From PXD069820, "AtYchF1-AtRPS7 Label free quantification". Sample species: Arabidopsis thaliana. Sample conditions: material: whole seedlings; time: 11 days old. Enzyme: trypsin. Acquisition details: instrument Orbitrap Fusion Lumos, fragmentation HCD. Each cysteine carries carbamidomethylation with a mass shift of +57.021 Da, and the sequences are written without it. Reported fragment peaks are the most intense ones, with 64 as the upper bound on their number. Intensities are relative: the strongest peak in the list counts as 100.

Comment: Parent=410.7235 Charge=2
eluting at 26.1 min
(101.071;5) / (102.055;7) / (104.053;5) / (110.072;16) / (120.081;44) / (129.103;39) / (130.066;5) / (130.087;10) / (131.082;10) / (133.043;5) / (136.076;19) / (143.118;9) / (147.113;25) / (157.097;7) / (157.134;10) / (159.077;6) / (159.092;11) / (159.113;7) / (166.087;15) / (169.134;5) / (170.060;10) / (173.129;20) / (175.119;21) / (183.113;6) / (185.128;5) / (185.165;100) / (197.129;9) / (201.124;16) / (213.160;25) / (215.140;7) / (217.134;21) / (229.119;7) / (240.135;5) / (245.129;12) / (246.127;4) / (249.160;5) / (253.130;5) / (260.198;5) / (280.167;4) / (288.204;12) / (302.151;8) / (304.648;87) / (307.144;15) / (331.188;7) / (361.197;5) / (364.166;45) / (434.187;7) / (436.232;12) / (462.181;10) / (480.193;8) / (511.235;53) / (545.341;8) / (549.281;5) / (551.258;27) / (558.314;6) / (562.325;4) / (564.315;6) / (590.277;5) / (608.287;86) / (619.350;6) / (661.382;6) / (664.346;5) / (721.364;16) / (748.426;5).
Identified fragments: {"147.113": "y1", "307.144": "y2", "364.166": "y3", "511.235": "y4", "608.287": "y5", "304.648": "y5^2", "213.160": "b2", "129.103": "y1-18", "130.087": "y1-17", "185.165": "a2", "217.134": "int. PF-28", "245.129": "int. PF", "302.151": "int. PFG", "462.181": "int. PFGC", "120.081": "F immonium", "133.043": "C(cam) immonium"}
Putative peptide: VLPFGCK
Chance of being right: 99%
Modified residues: only the fixed ones; Monoisotopic mass: 819.4313 Da; Observed mass: 819.432 Da